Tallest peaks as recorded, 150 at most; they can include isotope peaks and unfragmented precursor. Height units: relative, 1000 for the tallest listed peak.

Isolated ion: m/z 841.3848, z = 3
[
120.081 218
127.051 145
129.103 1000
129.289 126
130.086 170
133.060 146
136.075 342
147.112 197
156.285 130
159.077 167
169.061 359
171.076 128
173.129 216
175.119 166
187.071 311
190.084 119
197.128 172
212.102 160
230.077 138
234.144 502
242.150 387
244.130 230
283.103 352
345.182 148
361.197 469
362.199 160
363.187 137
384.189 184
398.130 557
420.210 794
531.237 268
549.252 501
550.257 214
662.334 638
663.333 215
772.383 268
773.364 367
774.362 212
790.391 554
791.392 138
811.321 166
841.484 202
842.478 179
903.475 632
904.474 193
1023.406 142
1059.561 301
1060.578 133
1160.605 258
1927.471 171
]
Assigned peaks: 147.112 y1 +K, 234.144 y2 +S, 363.187 y3 +E, 420.210 y4 +G, 549.252 y5 +E, 662.334 y6 +L, 790.391 y7 +Q, 903.475 y8 +I, 1059.561 y10 +GV, 1160.605 y11 +T, 187.071 b2 +EG, 129.103 y1-H2O, 130.086 y1-NH3, 531.237 y5-H2O, 772.383 y7-H2O, 773.364 y7-NH3, 169.061 b2-H2O, 283.103 b3-H2O, 398.130 b4-H2O, 159.077 a2, 230.077 ND internal, 242.150 IQ internal, 136.075 imm Y, 550.257 y5 13C, 663.333 y6 13C, 774.362 y7-NH3 13C, 791.392 y7 13C, 904.474 y8 13C
Peptide call: EGNDLYHEM[Oxidation]QETGVIQLEGESK (99%)
Modified residues: oxidation on M9
Formula: C105H164N28O42S
Theoretical neutral mass: 2521.1279 Da
Precursor error: +1.9 ppm
Explained intensity: 72%
Bonds covered: 11 of 21
Order not shown by the fragments: E1-G2, N3-E11, G13-V14

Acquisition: Experimental condition: material: conidial surface peptides (trypsin shaving); medium: potato dextrose agar. Protein digestion was performed with trypsin. Spectrometer: Q Exactive HF.